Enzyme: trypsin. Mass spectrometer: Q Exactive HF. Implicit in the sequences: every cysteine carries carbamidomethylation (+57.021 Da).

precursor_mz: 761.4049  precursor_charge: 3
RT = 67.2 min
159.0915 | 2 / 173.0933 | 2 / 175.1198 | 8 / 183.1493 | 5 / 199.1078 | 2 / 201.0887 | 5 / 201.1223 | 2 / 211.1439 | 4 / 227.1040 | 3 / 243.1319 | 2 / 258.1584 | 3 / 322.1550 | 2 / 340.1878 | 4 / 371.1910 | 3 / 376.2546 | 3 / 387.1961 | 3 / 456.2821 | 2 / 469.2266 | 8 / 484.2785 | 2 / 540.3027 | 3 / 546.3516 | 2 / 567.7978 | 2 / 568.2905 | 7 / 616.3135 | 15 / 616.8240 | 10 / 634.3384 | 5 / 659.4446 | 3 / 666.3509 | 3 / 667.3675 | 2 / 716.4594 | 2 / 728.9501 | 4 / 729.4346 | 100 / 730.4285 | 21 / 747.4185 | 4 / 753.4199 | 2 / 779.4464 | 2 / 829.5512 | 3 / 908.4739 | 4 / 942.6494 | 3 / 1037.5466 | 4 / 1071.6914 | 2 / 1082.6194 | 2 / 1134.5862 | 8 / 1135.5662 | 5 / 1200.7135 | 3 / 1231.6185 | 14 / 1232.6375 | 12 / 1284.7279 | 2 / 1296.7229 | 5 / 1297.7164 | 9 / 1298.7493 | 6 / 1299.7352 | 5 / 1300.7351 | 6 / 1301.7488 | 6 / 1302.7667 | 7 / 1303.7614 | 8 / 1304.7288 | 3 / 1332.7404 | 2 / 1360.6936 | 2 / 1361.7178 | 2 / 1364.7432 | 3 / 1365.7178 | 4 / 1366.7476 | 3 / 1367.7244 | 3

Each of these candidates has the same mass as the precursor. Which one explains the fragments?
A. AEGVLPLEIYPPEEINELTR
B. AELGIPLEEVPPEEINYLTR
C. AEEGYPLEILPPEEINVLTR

Select B (AELGIPLEEVPPEEINYLTR). Ion types: b and y; matched: 3 for A, 12 for B and 2 for C.

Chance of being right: 0.99
Ion assignments:
- 616.3135: y10(2+)
- 1231.6185: y10
- 175.1198: y1
- 1134.5862: y9
- 201.0887: b2
- 908.4739: y7
- 1037.5466: y8
- 258.1584: y2-18
- 666.3509: y5
- 371.1910: b4
- 567.7978: y9(2+)
- 779.4464: y6
- 173.0933: a2
- 484.2785: b5
- 456.2821: a5